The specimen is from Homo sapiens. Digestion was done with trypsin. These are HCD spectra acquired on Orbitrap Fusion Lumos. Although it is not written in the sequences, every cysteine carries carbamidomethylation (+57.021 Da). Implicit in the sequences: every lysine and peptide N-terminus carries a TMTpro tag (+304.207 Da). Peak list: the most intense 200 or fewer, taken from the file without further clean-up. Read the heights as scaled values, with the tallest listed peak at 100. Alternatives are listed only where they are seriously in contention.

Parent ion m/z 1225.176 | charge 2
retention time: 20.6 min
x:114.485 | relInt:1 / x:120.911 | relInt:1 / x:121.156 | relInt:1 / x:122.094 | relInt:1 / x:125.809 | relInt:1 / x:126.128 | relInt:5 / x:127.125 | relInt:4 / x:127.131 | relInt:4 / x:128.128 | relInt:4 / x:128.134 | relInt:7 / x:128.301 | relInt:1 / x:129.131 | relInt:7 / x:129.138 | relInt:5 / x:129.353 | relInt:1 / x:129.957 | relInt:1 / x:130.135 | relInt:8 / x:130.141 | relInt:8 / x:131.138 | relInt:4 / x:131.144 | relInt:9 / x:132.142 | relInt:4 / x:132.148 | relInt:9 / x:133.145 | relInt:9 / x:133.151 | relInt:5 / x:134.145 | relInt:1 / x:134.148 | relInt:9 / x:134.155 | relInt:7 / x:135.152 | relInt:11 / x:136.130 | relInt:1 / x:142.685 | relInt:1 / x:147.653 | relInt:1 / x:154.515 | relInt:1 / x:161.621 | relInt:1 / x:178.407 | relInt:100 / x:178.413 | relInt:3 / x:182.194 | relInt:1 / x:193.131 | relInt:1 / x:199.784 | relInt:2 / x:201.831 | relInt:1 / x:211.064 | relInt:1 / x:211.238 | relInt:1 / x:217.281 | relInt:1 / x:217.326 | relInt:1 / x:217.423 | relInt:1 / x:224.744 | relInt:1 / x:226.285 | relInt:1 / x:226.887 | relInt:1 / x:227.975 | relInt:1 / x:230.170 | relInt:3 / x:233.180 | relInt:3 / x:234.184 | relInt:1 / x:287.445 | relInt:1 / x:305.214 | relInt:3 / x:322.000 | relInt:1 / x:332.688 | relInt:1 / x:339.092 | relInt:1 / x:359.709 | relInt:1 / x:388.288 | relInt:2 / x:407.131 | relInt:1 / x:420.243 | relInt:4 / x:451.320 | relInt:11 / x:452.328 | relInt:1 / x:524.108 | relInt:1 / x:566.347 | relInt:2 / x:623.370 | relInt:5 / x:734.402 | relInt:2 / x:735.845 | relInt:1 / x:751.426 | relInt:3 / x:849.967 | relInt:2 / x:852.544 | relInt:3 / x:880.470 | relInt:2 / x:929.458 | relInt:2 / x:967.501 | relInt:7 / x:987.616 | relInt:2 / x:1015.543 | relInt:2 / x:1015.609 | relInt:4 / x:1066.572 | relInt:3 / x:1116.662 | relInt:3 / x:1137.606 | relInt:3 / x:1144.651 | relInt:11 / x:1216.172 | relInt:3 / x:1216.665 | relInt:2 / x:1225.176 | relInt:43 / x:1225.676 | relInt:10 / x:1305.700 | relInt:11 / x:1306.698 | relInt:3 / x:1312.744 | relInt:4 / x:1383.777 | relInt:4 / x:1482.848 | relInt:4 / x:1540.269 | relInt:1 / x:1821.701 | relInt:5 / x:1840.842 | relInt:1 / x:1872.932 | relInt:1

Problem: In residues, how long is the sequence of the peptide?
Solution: A total of 14 residues.

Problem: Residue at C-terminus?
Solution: Residue: lysine (K).

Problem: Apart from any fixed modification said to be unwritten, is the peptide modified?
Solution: None to report.

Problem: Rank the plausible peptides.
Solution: DKYEPAAVSEQGDK (confidence 99%)

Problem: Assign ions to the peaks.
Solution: 451.320 (y1); 566.347 (y2); 623.370 (y3); 751.426 (y4); 880.470 (y5); 967.501 (y6); 1066.572 (y7); 1137.606 (y8); 1305.700 (y10); 420.243 (b1); 852.544 (b2); 1015.609 (b3); 1144.651 (b4); 1312.744 (b6); 1383.777 (b7); 1482.848 (b8); 849.967 (b10 2+); 734.402 (y4-NH3); 987.616 (a3); 1116.662 (a4); 1216.172 (prec-H2O 2+); 1225.176 (prec 2+); 305.214 (intact tag); 126.128 (reporter ion); 127.125 (reporter ion); 127.131 (reporter ion); 128.128 (reporter ion); 128.134 (reporter ion); 129.131 (reporter ion); 129.138 (reporter ion); 130.135 (reporter ion); 130.141 (reporter ion); 131.138 (reporter ion); 131.144 (reporter ion); 132.142 (reporter ion); 132.148 (reporter ion); 133.145 (reporter ion); 133.151 (reporter ion); 134.145 (reporter ion); 134.148 (reporter ion); 134.155 (reporter ion); 135.152 (reporter ion); 452.328 (y1 13C); 1216.665 (prec-H2O 2+ 13C); 1225.676 (prec 2+ 13C); 1306.698 (y10 13C)

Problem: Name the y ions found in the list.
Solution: y1, y2, y3, y4, y5, y6, y7, y8 and y10.

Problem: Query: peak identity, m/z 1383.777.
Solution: m/z 1383.777 is assigned as b7, that is, the first 7 residues (DKYEPAA), charge 1+.